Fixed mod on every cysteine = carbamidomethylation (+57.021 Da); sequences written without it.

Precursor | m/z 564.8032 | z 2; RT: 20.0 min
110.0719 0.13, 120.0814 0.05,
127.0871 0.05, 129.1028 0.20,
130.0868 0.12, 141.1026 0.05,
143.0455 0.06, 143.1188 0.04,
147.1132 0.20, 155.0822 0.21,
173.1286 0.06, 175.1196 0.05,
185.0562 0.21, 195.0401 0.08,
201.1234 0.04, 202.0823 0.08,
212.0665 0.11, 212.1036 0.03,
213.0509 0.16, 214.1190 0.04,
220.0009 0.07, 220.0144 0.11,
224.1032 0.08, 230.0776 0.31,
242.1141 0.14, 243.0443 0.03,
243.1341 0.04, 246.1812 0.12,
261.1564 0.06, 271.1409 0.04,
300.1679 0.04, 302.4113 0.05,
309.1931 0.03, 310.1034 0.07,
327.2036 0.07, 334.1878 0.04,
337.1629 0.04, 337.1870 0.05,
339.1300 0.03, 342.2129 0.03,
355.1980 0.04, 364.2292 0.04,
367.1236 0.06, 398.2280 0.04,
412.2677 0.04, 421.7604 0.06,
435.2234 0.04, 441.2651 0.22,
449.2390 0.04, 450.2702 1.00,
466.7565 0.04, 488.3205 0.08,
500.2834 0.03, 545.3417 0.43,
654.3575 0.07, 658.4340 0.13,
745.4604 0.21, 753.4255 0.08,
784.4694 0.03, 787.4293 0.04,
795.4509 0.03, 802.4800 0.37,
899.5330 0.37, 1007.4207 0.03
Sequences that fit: {"DNPGSIGK(+114.04)VK": "almost certain"}
Modifications: a diglycine remnant of ubiquitin on K8
Theoretical neutral mass: 1127.5935 Da
Precursor mass error: -1.5 ppm
Backbone bonds with an ion: 7 of 9
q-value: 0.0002
Protein match: Kinesin-like protein KIF26A (KIF26A, Q9ULI4)
Taxon: Homo sapiens
Neutral mass: 1127.592 Da
Order not shown by the fragments: D1-N2, S5-I6
Matched peaks:
110.0719 0.13 "n/a", 120.0814 0.05 "n/a",
127.0871 0.05 "int PG-28", 129.1028 0.20 "y1-18",
130.0868 0.12 "y1-17", 141.1026 0.05 "n/a",
143.0455 0.06 "n/a", 143.1188 0.04 "n/a",
147.1132 0.20 "y1", 155.0822 0.21 "int PG",
173.1286 0.06 "int SI-28", 175.1196 0.05 "n/a",
185.0562 0.21 "n/a", 195.0401 0.08 "n/a",
201.1234 0.04 "int SI", 202.0823 0.08 "a2",
212.0665 0.11 "b2-18", 212.1036 0.03 "int NP",
213.0509 0.16 "b2-17", 214.1190 0.04 "n/a",
220.0009 0.07 "n/a", 220.0144 0.11 "n/a",
224.1032 0.08 "int PGS-18", 230.0776 0.31 "b2",
242.1141 0.14 "int PGS", 243.0443 0.03 "n/a",
243.1341 0.04 "n/a", 246.1812 0.12 "y2",
261.1564 0.06 "n/a", 271.1409 0.04 "n/a",
300.1679 0.04 "int GK(+114.04)", 302.4113 0.05 "n/a",
309.1931 0.03 "n/a", 310.1034 0.07 "b3-17",
327.2036 0.07 "n/a", 334.1878 0.04 "n/a",
337.1629 0.04 "n/a", 337.1870 0.05 "n/a",
339.1300 0.03 "n/a", 342.2129 0.03 "int K(+114.04)V",
355.1980 0.04 "int PGSI", 364.2292 0.04 "y6-18^2",
367.1236 0.06 "b4-17", 398.2280 0.04 "n/a",
412.2677 0.04 "n/a", 421.7604 0.06 "n/a",
435.2234 0.04 "n/a", 441.2651 0.22 "y8-18^2",
449.2390 0.04 "n/a", 450.2702 1.00 "y8^2",
466.7565 0.04 "n/a", 488.3205 0.08 "y3",
500.2834 0.03 "int SIGK(+114.04)", 545.3417 0.43 "y4",
654.3575 0.07 "int PGSIGK(+114.04)", 658.4340 0.13 "n/a",
745.4604 0.21 "y6", 753.4255 0.08 "n/a",
784.4694 0.03 "y7-18", 787.4293 0.04 "n/a",
795.4509 0.03 "n/a", 802.4800 0.37 "y7",
899.5330 0.37 "y8", 1007.4207 0.03 "n/a"

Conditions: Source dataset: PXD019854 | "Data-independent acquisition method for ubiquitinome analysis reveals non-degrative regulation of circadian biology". The sample comes from Homo sapiens. Recorded for this sample: strain: U2OS; material: cells; treatment: MG132 (proteasome inhibitor); dose: 10 µM; time: 4 h; medium: DMEM with 10% fetal bovine serum; extract: diGly (K-ε-GG) antibody enrichment; fraction: pool P1. The protein sample was treated with trypsin for digestion. MS/MS on Q Exactive, fragmentation by HCD.